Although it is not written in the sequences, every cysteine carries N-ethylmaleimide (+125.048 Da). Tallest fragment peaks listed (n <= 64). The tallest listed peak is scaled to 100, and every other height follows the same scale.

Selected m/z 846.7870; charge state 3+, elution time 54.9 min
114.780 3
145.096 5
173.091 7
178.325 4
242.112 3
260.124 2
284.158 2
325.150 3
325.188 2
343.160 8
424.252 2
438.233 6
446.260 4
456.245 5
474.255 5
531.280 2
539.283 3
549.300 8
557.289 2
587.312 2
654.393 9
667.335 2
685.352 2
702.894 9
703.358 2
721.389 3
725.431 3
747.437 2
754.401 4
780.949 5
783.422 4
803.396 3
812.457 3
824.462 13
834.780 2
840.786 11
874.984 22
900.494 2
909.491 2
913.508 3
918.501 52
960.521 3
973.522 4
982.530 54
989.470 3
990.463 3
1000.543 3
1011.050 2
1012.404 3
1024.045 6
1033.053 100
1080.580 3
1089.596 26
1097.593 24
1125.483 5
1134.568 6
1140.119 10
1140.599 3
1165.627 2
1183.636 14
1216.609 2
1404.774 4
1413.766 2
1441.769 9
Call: TASTLTQSTSRPPIPSTSAPALTPR
Conf.: 0.99
Formula: C108H184N32O38; Cleavages seen: 16 of 24; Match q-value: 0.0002; Protein: Uncharacterized protein (FGENESH: predicted gene_7.368, A0A0K3CHK7); Organism: Rhodotorula toruloides; Observed mass: 2537.339 Da
Fragment matches: 145.10 is a2 | 173.09 is b2 | 242.11 is b3-H2O | 260.12 is b3 | 343.16 is b4-H2O | 446.26 is a5 | 456.25 is b5-H2O | 474.26 is b5 | 549.30 is y11++ | 557.29 is b6-H2O | 654.39 is y6 | 685.35 is b7-H2O | 702.89 is y14++ | 703.36 is b7 | 721.39 is b14++ | 725.43 is y7 | 780.95 is y15++ | 812.46 is y8 | 824.46 is y16++ | 840.79 is parent-H2O+++ | 874.98 is y17++ | 909.49 is y18-H2O++ | 913.51 is y9 | 918.50 is y18++ | 973.52 is y19-H2O++ | 982.53 is y19++ | 1000.54 is y10 | 1024.05 is y20-H2O++ | 1033.05 is y20++ | 1089.60 is y21++ | 1097.59 is y11 | 1134.57 is b11 | 1140.12 is y22++ | 1183.64 is y23++ | 1404.77 is y14 | 1413.77 is a14 | 1441.77 is b14

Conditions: The study's record names Yarrowia lipolytica and Rhodotorula toruloides. Experimental condition: strain: IFO0880; material: cells; method: label-free data-dependent acquisition, Orbitrap Fusion Lumos. Cleaved with trypsin. Fragmentation was carried out by HCD.